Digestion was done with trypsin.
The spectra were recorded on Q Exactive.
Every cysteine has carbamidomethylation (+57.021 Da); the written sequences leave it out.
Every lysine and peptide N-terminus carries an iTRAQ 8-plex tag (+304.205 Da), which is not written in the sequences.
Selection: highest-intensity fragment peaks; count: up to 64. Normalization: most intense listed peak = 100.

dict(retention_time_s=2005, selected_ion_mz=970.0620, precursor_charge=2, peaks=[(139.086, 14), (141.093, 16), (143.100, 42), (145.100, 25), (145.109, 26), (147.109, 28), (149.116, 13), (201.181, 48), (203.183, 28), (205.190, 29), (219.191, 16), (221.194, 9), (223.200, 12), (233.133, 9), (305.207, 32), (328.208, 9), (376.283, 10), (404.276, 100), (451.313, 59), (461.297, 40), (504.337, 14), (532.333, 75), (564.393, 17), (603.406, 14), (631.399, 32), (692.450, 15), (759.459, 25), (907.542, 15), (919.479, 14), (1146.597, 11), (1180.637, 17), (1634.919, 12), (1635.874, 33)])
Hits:
1) VGAVQCLGGTGALK: almost certain, 99%
Mods: only the fixed ones
Precursor error: -4.5 ppm
Bonds covered: 11 of 13
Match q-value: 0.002
Protein: aspartate transaminase (GOT1, A0A7R5UCR4)
Protein positions: 70-83
Species: Ctenopharyngodon idella
Annotation: whole tag (305.207), a1 (376.283), b1 (404.276), y1 (451.313), b2 (461.297), a3 (504.337), b3 (532.333), y2 (564.393), a4 (603.406), b4 (631.399), y4 (692.450), b5 (759.459), y7 (907.542), b6 (919.479), b9 (1146.597)